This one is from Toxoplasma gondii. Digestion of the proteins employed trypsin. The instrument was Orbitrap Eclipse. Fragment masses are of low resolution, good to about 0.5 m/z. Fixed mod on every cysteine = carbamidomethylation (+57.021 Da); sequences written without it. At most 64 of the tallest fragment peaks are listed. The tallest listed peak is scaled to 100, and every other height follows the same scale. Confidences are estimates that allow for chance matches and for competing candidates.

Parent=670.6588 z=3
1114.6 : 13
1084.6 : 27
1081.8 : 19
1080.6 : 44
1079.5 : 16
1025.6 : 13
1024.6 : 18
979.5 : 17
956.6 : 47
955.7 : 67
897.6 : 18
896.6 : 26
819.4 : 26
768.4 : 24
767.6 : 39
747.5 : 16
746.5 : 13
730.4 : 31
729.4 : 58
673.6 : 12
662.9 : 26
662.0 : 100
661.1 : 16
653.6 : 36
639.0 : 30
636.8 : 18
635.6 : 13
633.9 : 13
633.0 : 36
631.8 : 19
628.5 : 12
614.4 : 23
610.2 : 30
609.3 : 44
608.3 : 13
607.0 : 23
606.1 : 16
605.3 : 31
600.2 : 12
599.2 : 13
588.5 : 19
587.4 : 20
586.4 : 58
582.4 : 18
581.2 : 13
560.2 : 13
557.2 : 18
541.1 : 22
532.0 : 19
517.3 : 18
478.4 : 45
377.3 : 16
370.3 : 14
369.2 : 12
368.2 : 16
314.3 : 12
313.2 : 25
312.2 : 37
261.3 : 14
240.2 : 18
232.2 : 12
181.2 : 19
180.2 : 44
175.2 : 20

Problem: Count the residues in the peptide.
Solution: 20 residues.

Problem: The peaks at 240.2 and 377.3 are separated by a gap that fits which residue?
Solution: The distance between the peaks is 137.1, which fits the residue mass of histidine (H), 137.1.

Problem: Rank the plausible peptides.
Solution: APAHPLAAPCGAEGTPEAHR
Estimated probability: 0.99

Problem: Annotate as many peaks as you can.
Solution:
175.2: y1
240.2: b3
312.2: y2
377.3: b4
609.3: y5
729.4: b8
730.4: b8+i
767.6: y7
768.4: y7+i
1024.6: y10
1025.6: y10+i
1114.6: b12

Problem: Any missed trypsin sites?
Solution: No missed sites.

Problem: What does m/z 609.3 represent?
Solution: The peak at m/z 609.3 comes from y5, that is, the last 5 residues (PEAHR), charge 1+.

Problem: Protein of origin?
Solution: Uncharacterized protein (TGME49_209108, S8GUS3), residues 324 to 343.